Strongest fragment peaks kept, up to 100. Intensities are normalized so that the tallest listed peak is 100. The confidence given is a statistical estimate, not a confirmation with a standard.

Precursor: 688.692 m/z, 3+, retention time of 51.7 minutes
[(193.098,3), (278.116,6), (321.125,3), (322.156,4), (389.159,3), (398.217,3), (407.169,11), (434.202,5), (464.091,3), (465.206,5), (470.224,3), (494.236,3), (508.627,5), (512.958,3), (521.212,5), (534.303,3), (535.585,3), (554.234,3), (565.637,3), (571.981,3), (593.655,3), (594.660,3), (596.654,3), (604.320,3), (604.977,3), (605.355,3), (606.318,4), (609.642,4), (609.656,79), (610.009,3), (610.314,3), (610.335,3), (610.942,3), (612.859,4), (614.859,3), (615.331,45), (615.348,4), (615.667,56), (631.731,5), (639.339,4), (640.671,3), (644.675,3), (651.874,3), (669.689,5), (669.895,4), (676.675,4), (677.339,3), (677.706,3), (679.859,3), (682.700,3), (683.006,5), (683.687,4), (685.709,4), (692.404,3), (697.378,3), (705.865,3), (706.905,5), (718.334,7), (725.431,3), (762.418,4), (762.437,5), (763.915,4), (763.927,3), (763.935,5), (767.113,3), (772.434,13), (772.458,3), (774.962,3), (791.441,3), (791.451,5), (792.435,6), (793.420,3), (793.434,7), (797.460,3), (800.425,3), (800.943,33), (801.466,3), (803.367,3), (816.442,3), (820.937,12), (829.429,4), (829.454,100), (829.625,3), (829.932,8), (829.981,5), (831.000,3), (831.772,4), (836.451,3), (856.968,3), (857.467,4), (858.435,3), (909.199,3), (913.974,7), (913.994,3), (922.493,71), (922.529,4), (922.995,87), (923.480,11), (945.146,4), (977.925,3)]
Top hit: GYWGGPAFLRKLFHLGMN (probable)
Formula: C99H142N26O21S; Theoretical neutral mass: 2063.0564 Da; Cleavages seen: 9 of 17; Source protein: Sulfide:quinone oxidoreductase, mitochondrial (Sqor, Q9R112); Protein's organism: Mus musculus; Neutral mass: 2063.054 Da; Order not shown by the fragments: P6-F8, L9-L12, F13-H14, G16-N18
Ion assignments: 193.098: a2, 321.125: y3, 389.159: b3-H2O, 398.217: internal LFH, 407.169: b3, 434.202: y4, 521.212: b5, 554.234: y5-NH3, 614.859: y10²⁺, 615.331: y16³⁺, 615.667: y16³⁺ 13C, 669.689: y17³⁺, 682.700: precursor-H2O³⁺, 683.006: precursor-NH3³⁺, 718.334: y6, 763.915: y13-NH3²⁺, 772.434: y13²⁺, 792.435: y14-NH3²⁺, 800.943: y14²⁺, 820.937: y15-NH3²⁺, 829.454: y15²⁺, 913.974: y16-NH3²⁺, 922.493: y16²⁺, 922.995: y16²⁺ 13C

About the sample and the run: The sample material stems from Mus musculus. There was no protease digestion in this experiment. The instrument in this experiment was timsTOF HT.